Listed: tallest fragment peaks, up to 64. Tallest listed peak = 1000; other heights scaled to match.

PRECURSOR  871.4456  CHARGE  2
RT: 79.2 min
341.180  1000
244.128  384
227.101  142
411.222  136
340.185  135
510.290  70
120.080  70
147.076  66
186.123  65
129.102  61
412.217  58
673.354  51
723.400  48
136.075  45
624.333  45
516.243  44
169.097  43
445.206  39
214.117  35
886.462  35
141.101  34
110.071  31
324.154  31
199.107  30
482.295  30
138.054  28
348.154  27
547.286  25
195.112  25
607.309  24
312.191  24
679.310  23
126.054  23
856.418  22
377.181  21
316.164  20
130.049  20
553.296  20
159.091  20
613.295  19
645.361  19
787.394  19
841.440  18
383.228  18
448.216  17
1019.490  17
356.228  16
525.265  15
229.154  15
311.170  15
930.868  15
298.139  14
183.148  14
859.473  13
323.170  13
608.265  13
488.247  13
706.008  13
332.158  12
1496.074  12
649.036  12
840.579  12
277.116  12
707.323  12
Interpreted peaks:
- 147.076: y1
- 244.128: y2
- 341.180: y3
- 412.217: y4
- 856.418: y8
- 214.117: b2
- 311.170: b3
- 553.296: b5
- 624.333: b6
- 723.400: b7
- 886.462: b8
- 130.049: y1-NH3
- 227.101: y2-NH3
- 323.170: y3-H2O
- 324.154: y3-NH3
- 607.309: b6-NH3
- 186.123: a2
- 141.101: internal PA-CO
- 169.097: internal PA
- 195.112: internal PP
- 277.116: internal FE
- 298.139: internal EAP
- 316.164: internal PAF
- 332.158: internal YPA
- 340.185: internal PEI
- 348.154: internal AFE
- 411.222: internal PEIA
- 445.206: internal PAFE
- 510.290: internal PEIAV
- 516.243: internal PAFEA
- 613.295: internal PAFEAP
- 673.354: internal PEIAVY
- 120.080: F immonium
- 136.075: Y immonium
Sequence: NVPEIAVYPAFEAPPQ (confidence 0.99)
Modified residues: none | Theoretical neutral mass: 1740.8723 Da | Precursor mass error: +2.5 ppm | Backbone bonds with an ion: 10 of 15 | Organism: Homo sapiens

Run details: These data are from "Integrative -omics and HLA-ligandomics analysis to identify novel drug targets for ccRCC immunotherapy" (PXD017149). Source species: Homo sapiens. The sample: material: tumor tissue; clinical group: clear cell renal cell carcinoma; extract: HLA class II peptides (Tü39 and L243 immunoprecipitation). Data were acquired on peptides that had not been treated with a protease. Instrument used: LTQ Orbitrap. Fragmentation used: HCD.